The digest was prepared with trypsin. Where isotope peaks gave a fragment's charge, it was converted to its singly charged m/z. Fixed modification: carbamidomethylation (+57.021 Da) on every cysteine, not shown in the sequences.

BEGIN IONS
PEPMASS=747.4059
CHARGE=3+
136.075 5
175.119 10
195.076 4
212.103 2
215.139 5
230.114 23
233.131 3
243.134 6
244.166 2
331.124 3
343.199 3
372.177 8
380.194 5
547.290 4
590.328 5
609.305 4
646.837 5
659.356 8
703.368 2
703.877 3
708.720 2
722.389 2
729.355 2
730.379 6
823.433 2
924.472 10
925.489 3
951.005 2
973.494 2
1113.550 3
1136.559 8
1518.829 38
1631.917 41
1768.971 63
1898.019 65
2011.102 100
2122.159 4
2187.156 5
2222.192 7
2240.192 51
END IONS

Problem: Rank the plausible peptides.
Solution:
- TQLEHILLRPDTYIGSVER 0.99

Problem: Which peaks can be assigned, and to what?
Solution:
136.08	imm Y
175.12	y1
212.10	b2-H2O
215.14	LE-CO internal
230.11	b2
243.13	LE internal
343.20	b3
380.19	LEH internal
547.29	y5
609.31	b5
646.84	y11++
703.37	y12++
722.39	b6
823.43	y7
924.47	y8
1136.56	y10
1518.83	y13
1631.92	y14
1768.97	y15
1898.02	y16
2011.10	y17
2122.16	y18-NH3

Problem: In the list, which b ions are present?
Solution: b2, b3, b5 and b6.